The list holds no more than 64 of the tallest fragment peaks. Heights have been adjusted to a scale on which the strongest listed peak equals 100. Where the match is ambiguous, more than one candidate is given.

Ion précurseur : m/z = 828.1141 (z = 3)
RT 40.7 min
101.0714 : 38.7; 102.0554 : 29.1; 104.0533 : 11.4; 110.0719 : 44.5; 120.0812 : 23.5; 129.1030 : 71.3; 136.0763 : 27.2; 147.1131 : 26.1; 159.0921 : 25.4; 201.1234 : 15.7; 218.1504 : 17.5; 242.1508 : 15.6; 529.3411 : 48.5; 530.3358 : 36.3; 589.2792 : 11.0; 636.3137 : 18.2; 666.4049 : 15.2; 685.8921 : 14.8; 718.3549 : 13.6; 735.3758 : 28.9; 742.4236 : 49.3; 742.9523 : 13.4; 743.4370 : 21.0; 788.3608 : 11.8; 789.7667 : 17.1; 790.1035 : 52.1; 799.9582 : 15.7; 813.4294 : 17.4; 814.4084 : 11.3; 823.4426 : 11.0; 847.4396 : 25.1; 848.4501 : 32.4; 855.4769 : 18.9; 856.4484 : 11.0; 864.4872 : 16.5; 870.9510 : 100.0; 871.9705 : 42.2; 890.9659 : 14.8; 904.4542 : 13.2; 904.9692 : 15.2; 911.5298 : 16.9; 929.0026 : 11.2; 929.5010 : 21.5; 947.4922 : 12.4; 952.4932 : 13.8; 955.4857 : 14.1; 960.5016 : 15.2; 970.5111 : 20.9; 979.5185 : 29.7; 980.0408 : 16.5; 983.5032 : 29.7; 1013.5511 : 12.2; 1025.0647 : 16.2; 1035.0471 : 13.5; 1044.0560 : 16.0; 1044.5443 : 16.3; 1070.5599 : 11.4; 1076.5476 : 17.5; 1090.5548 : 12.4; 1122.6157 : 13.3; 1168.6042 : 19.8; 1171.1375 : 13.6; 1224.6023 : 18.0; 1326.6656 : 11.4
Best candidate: DLRSDLAQALTERVGDPQWLAK
Certainty: 90%
Mods: none
Chemical formula: C108H176N32O35
Theoretical neutral mass: 2481.2976 Da
Error: +9.2 ppm
Matched intensity: 41%
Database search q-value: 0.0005
Source protein: YtxH-like protein (DEACI_0706, A0A8S0XV74)
Species: Acididesulfobacillus acetoxydans
Stretches of unproven order: L2-A7, Q8-A9, L10-R13, V14-G15, P17-Q18
Identified fragments:
imm Q 101.0714
imm E 102.0554
y1-H2O 129.1030
y1 147.1131
imm W 159.0921
a2 201.1234
y2 218.1504
b13 2+ 735.3758
y6 742.4236
y21 3+ 789.7667
b15 2+ 813.4294
y15-H2O 2+ 847.4396
y15 2+ 856.4484
b16 2+ 870.9510
b9-H2O 952.4932
b9 970.5111
b18 2+ 983.5032
y9 1013.5511
b19 2+ 1076.5476
b21 2+ 1168.6042

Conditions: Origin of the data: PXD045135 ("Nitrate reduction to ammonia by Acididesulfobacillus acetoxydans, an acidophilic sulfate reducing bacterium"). The material is from Acididesulfobacillus acetoxydans. The sample was digested using trypsin. MS/MS on Orbitrap Exploris 480, fragmentation by HCD.